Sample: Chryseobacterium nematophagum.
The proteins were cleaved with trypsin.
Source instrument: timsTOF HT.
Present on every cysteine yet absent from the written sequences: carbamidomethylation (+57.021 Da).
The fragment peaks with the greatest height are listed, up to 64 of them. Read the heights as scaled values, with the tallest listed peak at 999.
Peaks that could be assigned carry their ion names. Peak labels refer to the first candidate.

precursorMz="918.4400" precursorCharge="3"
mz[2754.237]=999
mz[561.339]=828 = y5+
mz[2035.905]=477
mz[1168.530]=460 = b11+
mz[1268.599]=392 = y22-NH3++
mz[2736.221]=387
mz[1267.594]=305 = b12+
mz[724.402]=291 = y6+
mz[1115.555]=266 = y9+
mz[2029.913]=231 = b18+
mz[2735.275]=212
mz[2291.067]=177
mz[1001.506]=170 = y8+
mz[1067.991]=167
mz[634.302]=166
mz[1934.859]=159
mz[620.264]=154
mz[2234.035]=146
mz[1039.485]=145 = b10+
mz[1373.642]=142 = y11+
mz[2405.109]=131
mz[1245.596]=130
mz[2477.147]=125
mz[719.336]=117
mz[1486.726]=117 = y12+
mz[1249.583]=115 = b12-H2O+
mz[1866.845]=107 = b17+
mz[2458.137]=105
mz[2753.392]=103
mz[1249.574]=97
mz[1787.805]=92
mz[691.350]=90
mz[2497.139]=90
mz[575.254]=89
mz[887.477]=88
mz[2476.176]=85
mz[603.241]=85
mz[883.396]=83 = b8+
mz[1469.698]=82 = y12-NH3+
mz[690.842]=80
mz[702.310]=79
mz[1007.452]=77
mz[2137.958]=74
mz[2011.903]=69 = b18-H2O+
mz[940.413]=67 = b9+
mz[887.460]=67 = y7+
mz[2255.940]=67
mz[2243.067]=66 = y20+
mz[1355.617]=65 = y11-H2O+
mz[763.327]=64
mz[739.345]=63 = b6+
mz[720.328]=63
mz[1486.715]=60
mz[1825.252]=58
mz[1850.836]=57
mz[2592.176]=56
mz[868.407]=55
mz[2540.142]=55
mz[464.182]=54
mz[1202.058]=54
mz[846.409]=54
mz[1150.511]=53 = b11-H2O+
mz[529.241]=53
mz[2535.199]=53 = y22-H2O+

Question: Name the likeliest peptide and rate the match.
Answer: LSYFNNGSGVEVLEENNYYPFGLK [high]
Looks chimeric with: YDANGVVTFDTQDTGFVHSSYGM[Oxidation]VK/3 at m/z 918.75, with b6+ 620.264, b7+ 719.336, y17+ 1934.859, y18+ 2035.905, y20+ 2234.035, y21+ 2291.067, y22+ 2405.109